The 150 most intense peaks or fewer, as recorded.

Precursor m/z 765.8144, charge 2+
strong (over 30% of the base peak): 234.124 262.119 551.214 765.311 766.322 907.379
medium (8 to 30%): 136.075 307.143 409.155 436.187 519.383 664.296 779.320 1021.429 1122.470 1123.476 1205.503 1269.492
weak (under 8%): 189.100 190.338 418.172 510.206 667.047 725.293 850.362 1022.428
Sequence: [Carbamidomethyl]-GFM[Oxidation]TNGADIDEC[Carbamidomethyl]K
Confidence in the match: moderate
Observed mass: 1529.614 Da
Peak identities:
* 234.124 = a2
* 262.119 = b2
* 307.143 = y2
* 409.155 = b3
* 418.172 = y3-H2O
* 436.187 = y3
* 510.206 = b4
* 551.214 = y4
* 664.296 = y5
* 779.320 = y6
* 850.362 = y7
* 907.379 = y8
* 1021.429 = y9
* 1022.428 = y9 13C
* 1122.470 = y10
* 1123.476 = y10 13C
* 1205.503 = y11-CH4SO
* 1269.492 = y11

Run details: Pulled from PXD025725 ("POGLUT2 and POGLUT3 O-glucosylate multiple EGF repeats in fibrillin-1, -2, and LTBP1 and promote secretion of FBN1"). Origin (species): Homo sapiens. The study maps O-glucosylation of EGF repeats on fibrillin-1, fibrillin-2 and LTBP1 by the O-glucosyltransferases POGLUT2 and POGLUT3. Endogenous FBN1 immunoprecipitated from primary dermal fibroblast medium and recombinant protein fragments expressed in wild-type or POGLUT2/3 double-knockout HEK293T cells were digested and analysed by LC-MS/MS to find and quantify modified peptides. Recorded for this sample: strain: HEK293T; material: recombinant protein purified from conditioned medium; genotype: POGLUT2 and POGLUT3 double knockout; protein: FBN1 C-terminal fragment. The proteins had been digested by trypsin. Fragmentation: HCD; instrument: Q Exactive.